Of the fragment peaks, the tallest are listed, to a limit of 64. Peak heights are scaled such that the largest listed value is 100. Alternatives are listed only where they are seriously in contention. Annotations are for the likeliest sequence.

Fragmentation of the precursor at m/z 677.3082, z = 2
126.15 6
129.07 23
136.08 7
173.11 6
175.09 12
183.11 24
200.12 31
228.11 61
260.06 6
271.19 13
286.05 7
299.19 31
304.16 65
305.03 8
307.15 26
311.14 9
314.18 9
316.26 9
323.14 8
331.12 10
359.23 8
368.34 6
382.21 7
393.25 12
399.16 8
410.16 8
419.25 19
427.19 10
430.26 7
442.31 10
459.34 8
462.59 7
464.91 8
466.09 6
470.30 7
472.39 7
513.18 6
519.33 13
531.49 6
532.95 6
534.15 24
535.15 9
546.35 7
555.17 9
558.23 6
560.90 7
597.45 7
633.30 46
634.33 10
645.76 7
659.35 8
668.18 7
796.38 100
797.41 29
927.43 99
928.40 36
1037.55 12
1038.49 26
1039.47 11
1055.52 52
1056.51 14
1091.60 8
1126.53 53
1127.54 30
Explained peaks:
- y1, 175.09
- y2, 304.16
- y3, 419.25
- y4, 534.15
- y5, 633.30
- y6, 796.38
- y7, 927.43
- y8, 1055.52
- y9, 1126.53
- b2, 129.07
- b3, 228.11
- b4, 299.19
- b5, 427.19
- b6, 558.23
- y8-H2O, 1037.55
- y8-NH3, 1038.49
- y8-H2O(2+), 519.33
- b5-NH3, 410.16
- a3, 200.12
- a4, 271.19
- imm. Y, 136.08
- y4 iso1, 535.15
- y5 iso1, 634.33
- y6 iso1, 797.41
- y7 iso1, 928.40
- y8-NH3 iso1, 1039.47
- y8 iso1, 1056.51
- y9 iso1, 1127.54
Best hit: AGVAQMYVDDER (confidence 99%)
Precursor error: -0.9 ppm
Bonds covered: 10 of 11
Peptide ends: one end was not made by the enzyme

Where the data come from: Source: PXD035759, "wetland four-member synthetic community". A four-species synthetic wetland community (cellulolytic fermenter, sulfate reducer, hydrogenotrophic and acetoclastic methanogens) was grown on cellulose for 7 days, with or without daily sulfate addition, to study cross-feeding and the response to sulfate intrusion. Experimental condition: organism: Ruminiclostridium cellulolyticum + Desulfovibrio vulgaris + Methanospirillum hungatei + Methanosaeta concilii; strain: H10 + Hildenborough + JF-1 + GP6; material: cells (quad-culture cell pellet); medium: modified VM medium with 10 g/L cellulose. Protease: trypsin. Precursors were fragmented using HCD; instrument: LTQ Orbitrap Elite. MS2 resolution: low (0.5 m/z tolerance).